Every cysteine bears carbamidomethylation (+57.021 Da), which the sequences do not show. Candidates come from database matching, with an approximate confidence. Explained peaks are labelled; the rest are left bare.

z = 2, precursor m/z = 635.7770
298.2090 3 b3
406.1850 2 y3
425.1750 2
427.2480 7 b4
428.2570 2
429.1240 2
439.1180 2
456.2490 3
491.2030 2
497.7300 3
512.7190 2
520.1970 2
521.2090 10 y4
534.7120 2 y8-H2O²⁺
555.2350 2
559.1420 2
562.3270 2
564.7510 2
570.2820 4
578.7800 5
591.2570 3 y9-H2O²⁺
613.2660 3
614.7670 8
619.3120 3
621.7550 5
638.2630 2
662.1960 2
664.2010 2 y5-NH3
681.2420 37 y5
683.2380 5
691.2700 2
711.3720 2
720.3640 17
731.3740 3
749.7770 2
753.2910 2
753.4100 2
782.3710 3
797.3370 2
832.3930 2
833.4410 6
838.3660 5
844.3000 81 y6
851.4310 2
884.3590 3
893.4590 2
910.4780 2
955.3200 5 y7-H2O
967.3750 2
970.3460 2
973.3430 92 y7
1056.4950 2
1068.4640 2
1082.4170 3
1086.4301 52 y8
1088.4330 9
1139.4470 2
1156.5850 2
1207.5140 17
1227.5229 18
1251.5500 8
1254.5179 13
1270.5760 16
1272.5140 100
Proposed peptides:
- ALIEYCDACR (99%)
Modified residues: only the fixed ones
Intensity explained: 48%
Bond coverage: 6 of 9
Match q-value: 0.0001
From protein: ATP-dependent 6-phosphofructokinase (PDIGIT_LOCUS13410, A0A9W4XTN0)
Position in protein: 556-565
Measured neutral mass: 1269.539 Da
Cleavage: one end was not made by the enzyme

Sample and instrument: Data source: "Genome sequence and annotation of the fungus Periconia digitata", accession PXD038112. The biological source of the sample is Periconia digitata. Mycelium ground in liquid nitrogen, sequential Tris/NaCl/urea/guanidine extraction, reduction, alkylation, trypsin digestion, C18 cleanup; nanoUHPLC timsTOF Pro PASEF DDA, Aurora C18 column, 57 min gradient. The sample: strain: Y3 (CNCM I-4278); material: mycelium. Enzyme: trypsin. The instrument was timsTOF Pro.